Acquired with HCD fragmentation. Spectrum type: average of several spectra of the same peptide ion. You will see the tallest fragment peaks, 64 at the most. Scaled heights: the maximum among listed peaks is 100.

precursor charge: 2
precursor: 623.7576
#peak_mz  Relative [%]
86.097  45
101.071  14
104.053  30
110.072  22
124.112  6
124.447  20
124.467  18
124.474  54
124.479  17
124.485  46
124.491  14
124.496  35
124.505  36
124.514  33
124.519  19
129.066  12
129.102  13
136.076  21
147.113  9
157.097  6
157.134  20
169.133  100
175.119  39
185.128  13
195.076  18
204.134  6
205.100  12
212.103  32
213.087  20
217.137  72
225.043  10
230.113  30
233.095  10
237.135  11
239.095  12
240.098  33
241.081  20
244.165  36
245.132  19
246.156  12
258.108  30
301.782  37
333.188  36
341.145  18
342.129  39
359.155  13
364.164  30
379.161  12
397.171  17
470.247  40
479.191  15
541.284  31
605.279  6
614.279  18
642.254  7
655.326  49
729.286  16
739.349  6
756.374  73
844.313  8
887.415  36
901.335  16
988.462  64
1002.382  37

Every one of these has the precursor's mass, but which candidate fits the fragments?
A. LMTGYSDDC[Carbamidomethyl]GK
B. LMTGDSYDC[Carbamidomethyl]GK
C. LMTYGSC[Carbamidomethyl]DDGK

B, LMTGDSYDC[Carbamidomethyl]GK.

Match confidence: 0.99
Labelled peaks:
a2 217.137
imm. L/I 86.097
y9 1002.382
y3 364.164
imm. M 104.053
imm. Y 136.076
b2 245.132
y8 901.335
y6 729.286
y4 479.191
y1-H2O 129.102
y1 147.113
y7 844.313
y5 642.254
y2 204.134